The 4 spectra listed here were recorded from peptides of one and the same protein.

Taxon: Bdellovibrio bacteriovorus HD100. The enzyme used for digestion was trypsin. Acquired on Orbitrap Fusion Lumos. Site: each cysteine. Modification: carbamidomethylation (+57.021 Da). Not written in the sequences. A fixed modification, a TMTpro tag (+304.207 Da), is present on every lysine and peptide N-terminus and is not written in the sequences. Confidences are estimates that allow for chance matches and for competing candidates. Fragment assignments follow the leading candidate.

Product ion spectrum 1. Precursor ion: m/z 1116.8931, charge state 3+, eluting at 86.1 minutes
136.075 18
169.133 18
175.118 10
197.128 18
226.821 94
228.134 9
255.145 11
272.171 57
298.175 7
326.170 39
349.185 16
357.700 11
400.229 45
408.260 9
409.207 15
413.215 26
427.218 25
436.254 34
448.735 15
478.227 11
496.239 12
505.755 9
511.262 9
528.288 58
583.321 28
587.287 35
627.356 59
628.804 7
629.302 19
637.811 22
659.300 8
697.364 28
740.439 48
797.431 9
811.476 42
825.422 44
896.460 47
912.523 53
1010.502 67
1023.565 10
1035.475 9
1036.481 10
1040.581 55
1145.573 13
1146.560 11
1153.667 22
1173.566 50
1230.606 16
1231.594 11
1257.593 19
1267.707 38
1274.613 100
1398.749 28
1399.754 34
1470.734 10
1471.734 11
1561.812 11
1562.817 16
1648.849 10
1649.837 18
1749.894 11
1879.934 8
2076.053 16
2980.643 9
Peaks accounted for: 175.118 = y(1) +R, 272.171 = y(2) +P, 400.229 = y(3) +Q, 528.288 = y(4) +Q, 627.356 = y(5) +V, 740.439 = y(6) +L, 811.476 = y(7) +A, 912.523 = y(8) +T, 1040.581 = y(9) +Q, 1153.667 = y(10) +L, 1267.707 = y(11) +N, 1398.749 = y(12) +M, 1561.812 = y(13) +Y, 1648.849 = y(14) +S, 1749.894 = y(15) +T, 436.254 = b(1) +M, 583.321 = b(2) +F, 697.364 = b(3) +N, 825.422 = b(4) +Q, 896.460 = b(5) +A, 1010.502 = b(6) +N, 1173.566 = b(7) +Y, 1274.613 = b(8) +T, 1470.734 = b(10) +PV, 255.145 = y(2)-NH3, 511.262 = y(4)-NH3, 1023.565 = y(9)-NH3, 1257.593 = b(8)-NH3, 408.260 = a(1), 797.431 = a(4), 1145.573 = a(7), 169.133 = int PV-CO, 197.128 = int PV, 228.134 = int NL, 298.175 = int TPV, 326.170 = int PVE, 427.218 = int TPVE, 136.075 = Y immonium, 1399.754 = y(12) M+1, 1471.734 = b(10) M+1, 1562.817 = y(13) M+1
Putative peptide: MFNQANYTPVETSYMNLQTALVQQPR
Estimated probability: 99%

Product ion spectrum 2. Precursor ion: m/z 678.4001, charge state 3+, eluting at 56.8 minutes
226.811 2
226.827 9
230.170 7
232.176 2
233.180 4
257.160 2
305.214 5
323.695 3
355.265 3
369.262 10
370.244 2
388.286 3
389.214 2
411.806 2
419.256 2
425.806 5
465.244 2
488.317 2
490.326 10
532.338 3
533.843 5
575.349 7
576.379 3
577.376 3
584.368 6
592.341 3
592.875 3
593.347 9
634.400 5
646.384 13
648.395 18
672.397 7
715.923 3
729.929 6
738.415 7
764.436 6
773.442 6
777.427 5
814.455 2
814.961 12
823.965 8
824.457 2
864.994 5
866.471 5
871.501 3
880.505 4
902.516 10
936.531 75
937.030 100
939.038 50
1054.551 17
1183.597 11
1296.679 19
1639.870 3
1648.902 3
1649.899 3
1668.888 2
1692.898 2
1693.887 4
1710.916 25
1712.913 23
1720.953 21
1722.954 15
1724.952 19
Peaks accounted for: 488.317 = y(4), 575.349 = y(5) +S, 738.415 = y(6) +Y, 866.471 = y(7) +Q, 1054.551 = y(9) +ST, 1183.597 = y(10) +E, 1296.679 = y(11) +L, 369.262 = b(1)++ +K, 425.806 = b(2)++ +L, 490.326 = b(3)++ +E, 533.843 = b(4)++ +S, 584.368 = b(5)++ +T, 648.395 = b(6)++ +Q, 729.929 = b(7)++ +Y, 773.442 = b(8)++ +S, 823.965 = b(9)++ +T, 880.505 = b(10)++ +L, 257.160 = y(2)-NH3, 370.244 = y(3)-NH3, 764.436 = b(8)-H2O++, 814.961 = b(9)-H2O++, 871.501 = b(10)-H2O++, 672.397 = precursor-H2O+++, 305.214 = intact tag
Putative peptide: KLESTQYSTLVR
Estimated probability: 99%

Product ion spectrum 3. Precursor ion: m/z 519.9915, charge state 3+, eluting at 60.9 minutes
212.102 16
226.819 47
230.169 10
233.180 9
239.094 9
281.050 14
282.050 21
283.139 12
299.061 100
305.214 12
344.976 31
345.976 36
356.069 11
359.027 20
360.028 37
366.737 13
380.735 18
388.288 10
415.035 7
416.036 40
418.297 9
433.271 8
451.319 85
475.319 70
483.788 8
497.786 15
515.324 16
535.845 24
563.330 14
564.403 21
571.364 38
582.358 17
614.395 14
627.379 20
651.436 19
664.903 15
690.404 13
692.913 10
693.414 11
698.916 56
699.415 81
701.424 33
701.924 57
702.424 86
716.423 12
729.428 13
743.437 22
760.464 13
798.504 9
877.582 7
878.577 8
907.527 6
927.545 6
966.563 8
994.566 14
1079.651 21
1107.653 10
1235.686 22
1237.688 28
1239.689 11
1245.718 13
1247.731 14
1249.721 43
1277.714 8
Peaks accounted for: 451.319 = y(1) +K, 564.403 = y(2) +L, 651.436 = y(3) +S, 798.504 = y(4) +F, 927.545 = y(5) +E, 760.464 = b(4), 380.735 = b(4)++, 907.527 = b(5) +F, 994.566 = b(6) +S, 497.786 = b(6)++, 1107.653 = b(7) +L, 515.324 = b(2)-NH3, 614.395 = b(3)-NH3, 743.437 = b(4)-NH3, 966.563 = a(6), 1079.651 = a(7), 305.214 = intact tag
Putative peptide: RAVEFSLK
Estimated probability: 99%

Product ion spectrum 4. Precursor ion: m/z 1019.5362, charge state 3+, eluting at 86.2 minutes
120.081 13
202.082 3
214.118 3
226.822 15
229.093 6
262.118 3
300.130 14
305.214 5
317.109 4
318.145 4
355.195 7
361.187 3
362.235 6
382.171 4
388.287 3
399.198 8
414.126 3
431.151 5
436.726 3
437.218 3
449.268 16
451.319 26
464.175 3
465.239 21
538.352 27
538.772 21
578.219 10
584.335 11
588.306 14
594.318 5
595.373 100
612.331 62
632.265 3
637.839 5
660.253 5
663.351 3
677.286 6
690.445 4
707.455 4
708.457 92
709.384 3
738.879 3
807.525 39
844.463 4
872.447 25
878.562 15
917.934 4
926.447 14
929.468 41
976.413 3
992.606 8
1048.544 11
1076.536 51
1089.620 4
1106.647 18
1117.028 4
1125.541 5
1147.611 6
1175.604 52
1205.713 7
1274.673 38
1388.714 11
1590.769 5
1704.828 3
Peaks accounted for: 451.319 = y(1) +K, 538.352 = y(2) +S, 595.373 = y(3) +G, 708.457 = y(4) +L, 807.525 = y(5) +V, 878.562 = y(6) +A, 992.606 = y(7) +N, 1106.647 = y(8) +N, 1205.713 = y(9) +V, 362.235 = b(1) +G, 449.268 = b(2) +S, 612.331 = b(3) +Y, 709.384 = b(4) +P, 872.447 = b(5) +Y, 929.468 = b(6) +G, 1076.536 = b(7) +F, 1175.604 = b(8) +V, 1274.673 = b(9) +V, 1388.714 = b(10) +N, 1590.769 = b(12) +SD, 1704.828 = b(13) +N, 690.445 = y(4)-H2O, 1089.620 = y(8)-NH3, 594.318 = b(3)-H2O, 584.335 = a(3), 1048.544 = a(7), 1147.611 = a(8), 202.082 = int NS, 214.118 = int VN, 229.093 = int NN, 262.118 = int NF, 300.130 = int NNA, 317.109 = int NSD, 318.145 = int PYG, 361.187 = int NFV, 399.198 = int VNNA, 431.151 = int NSDN, 464.175 = int SDNF, 663.351 = int PYGFVV, 120.081 = F immonium, 305.214 = intact tag
Putative peptide: GSYPYGFVVNSDNFVNNAVLGSK
Estimated probability: 99%

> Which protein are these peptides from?
DUF1585 domain-containing protein (Bd2532, Q6MK78).

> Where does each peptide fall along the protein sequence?
MFNQANYTPVETSYMNLQTALVQQPR (140-165), RAVEFSLK (216-223), GSYPYGFVVNSDNFVNNAVLGSK (506-528), KLESTQYSTLVR (574-585).

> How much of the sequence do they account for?
69 of 616 residues, which is 11%.